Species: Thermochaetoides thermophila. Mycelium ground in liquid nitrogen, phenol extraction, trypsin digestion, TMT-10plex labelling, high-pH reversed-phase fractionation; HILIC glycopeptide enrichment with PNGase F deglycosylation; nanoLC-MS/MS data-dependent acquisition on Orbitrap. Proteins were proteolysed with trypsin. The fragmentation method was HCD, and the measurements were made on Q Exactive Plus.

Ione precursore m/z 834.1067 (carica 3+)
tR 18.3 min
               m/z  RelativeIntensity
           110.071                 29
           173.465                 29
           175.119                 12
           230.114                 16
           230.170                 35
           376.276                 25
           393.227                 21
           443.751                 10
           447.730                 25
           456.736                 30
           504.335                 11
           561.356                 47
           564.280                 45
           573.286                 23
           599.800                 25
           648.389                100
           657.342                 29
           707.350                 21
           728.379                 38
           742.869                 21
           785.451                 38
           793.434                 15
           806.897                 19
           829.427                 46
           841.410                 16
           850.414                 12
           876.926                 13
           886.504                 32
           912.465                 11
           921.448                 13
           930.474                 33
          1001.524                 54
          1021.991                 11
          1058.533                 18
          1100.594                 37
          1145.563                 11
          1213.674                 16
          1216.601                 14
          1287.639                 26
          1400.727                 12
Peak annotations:
y1 +K[+229.1629] 376.28
y2 +Q 504.34
y3 +G 561.36
y4 +S 648.39
y5 +H 785.45
y5++ 393.23
y6 +T 886.50
y6++ 443.75
y7 +D 1001.52
y8 +V 1100.59
y9 +L 1213.67
b5 657.34
b6 +A 728.38
b7 +T 829.43
b8 +T 930.47
b9 +Q 1058.53
b10 +S 1145.56
b11 +A 1216.60
b12 +A 1287.64
b13 +L 1400.73
b8-H2O 912.47
TQ internal 230.11
H immonium 110.07
whole tag 230.17
Likeliest peptide: [+229.1629]-GPSGEATTQSAALVDTHSGQK[+229.1629], secure
Elemental formula: C99[13C]8H176N28[15N]2O38
Error: +0.5 ppm
Bonds covered: 16 of 20
Source protein: ER membrane protein complex subunit 1 (CTHT_0014680, G0S1S9)
Location: 1153-1173
Residues whose order the peaks leave open: G1-E5